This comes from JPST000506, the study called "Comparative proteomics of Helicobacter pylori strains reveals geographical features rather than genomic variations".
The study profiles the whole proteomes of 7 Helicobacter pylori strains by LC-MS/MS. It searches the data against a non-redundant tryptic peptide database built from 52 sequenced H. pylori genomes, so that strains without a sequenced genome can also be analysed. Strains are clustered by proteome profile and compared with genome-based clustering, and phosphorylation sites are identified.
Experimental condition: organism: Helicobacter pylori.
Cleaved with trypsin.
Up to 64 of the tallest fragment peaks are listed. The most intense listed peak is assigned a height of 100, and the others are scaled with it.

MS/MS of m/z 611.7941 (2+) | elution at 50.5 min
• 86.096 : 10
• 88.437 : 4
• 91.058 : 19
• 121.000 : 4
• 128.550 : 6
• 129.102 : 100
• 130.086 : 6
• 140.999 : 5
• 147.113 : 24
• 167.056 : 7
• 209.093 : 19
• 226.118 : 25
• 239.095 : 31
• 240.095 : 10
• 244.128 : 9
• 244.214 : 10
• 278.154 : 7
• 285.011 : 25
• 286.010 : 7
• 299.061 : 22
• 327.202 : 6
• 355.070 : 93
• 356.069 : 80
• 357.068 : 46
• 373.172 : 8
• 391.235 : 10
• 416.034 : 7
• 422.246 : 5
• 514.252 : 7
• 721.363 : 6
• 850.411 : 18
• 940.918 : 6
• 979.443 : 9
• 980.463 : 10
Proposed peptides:
- DKEEAC(+57.02)VLMK, 99%
Modifications: carbamidomethylation on C6; Elemental formula: C50H87N13O18S2; Monoisotopic mass: 1221.5733 Da; Error: +0.2 ppm; Cleavages seen: 6 of 9; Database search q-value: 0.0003; Source protein: Carbamoyl phosphate synthase large chain (carB, O25577); Position in protein: 968-977; Species: Helicobacter pylori; Neutral mass: 1221.574 Da
Peak identities: 147.113 -> y1; 278.154 -> y2; 391.235 -> y3; 721.363 -> y6; 850.411 -> y7; 979.443 -> y8; 244.128 -> b2; 373.172 -> b3; 129.102 -> y1-H2O; 130.086 -> y1-NH3; 226.118 -> b2-H2O; 86.096 -> imm L/I